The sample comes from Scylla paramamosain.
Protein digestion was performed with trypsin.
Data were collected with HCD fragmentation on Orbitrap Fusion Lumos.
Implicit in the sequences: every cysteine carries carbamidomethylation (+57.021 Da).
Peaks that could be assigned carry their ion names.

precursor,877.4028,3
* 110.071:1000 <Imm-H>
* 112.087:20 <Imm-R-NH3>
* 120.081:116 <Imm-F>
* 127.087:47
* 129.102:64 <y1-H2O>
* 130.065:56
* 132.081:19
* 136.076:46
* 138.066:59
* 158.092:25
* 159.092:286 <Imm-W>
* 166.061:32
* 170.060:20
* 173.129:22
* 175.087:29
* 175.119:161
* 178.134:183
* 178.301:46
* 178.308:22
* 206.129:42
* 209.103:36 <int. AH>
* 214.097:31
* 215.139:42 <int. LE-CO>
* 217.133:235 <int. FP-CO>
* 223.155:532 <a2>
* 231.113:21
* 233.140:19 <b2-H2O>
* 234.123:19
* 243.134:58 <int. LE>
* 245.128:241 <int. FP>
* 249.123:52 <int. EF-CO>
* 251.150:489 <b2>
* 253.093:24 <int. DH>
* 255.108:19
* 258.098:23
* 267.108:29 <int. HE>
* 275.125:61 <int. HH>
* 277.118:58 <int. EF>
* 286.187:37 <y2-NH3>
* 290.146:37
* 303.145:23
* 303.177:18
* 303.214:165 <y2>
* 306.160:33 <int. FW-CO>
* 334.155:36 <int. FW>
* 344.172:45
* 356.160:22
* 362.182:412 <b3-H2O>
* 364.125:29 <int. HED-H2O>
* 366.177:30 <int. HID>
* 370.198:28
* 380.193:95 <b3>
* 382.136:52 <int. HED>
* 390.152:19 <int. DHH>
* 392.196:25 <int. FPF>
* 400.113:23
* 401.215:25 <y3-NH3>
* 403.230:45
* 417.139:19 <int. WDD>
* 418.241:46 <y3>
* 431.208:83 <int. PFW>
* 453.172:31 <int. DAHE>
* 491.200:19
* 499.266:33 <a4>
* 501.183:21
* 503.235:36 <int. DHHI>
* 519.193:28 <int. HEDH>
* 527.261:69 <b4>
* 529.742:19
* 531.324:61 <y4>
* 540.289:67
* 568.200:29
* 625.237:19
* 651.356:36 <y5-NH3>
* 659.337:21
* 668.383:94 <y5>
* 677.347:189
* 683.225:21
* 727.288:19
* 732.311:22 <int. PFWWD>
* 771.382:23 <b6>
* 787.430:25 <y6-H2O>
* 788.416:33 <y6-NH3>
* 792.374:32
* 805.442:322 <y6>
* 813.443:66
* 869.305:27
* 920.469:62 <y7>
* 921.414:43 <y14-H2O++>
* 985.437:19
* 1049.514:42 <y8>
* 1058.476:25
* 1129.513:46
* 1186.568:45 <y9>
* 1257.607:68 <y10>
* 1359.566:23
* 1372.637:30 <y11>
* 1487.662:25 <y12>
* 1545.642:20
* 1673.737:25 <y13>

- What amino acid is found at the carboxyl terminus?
  It is lysine (K).

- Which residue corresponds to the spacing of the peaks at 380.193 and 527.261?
  Peak-to-peak difference 147.068; matches phenylalanine (F), residue mass 147.068.

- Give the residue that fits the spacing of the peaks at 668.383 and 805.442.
  It works out to 137.059, which fits histidine (H) (residue mass 137.059).

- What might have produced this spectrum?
  HLEFPFWWDDAHEDHHIDRK (almost certain)

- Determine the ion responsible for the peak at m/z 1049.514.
  The peak at m/z 1049.514 comes from y8, that is, the last 8 residues (EDHHIDRK), charge 1+.